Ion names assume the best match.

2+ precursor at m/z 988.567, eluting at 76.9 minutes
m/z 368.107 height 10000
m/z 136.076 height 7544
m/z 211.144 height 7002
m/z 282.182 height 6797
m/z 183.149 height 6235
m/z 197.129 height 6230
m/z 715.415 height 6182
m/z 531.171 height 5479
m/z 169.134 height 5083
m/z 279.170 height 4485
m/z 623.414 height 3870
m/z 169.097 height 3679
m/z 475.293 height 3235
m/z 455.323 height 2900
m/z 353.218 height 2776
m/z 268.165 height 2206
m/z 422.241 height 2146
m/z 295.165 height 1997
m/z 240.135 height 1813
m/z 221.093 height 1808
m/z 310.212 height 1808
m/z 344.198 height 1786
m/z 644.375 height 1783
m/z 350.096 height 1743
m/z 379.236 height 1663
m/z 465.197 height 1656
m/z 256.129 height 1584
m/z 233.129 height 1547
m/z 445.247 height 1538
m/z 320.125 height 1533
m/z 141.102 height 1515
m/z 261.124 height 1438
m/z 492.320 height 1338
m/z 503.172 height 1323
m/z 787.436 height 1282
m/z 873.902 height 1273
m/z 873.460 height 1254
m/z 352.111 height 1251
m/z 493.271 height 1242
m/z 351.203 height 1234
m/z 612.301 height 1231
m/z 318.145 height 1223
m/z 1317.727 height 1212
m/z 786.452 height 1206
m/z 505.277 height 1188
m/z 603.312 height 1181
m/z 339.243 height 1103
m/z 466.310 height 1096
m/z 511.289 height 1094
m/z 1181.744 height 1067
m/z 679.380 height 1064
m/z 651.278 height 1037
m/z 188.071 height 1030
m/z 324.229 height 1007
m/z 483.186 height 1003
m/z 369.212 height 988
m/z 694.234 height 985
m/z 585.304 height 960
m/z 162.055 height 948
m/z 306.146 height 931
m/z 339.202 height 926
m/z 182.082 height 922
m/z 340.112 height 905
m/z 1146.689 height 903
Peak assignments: y2 at 279.17, y4 at 475.29, b3 at 282.18, b8 at 787.44, immonium Y at 136.08
Ranked matches:
- IAPLAYSAPLKYAAAPVFL (prob. 90%)
Theoretical neutral mass: 1975.1183 Da | Explained intensity: 16% | Bond coverage: 4 of 18 | Protein match: Uncharacterized protein (HERILL_LOCUS5711, A0A7R8YSL5) | Location: 121-139 | Precursor neutral mass: 1975.119 Da

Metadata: The biological material was derived from Hermetia illucens. Sample details: material: whole larvae; time: fifth-instar larvae, 24 h after challenge; treatment: untreated control; extract: 8 M urea lysate, ultrafiltration filtrate (peptides). Digestion enzyme: none used. Run on Q Exactive HF-X, fragmented with HCD.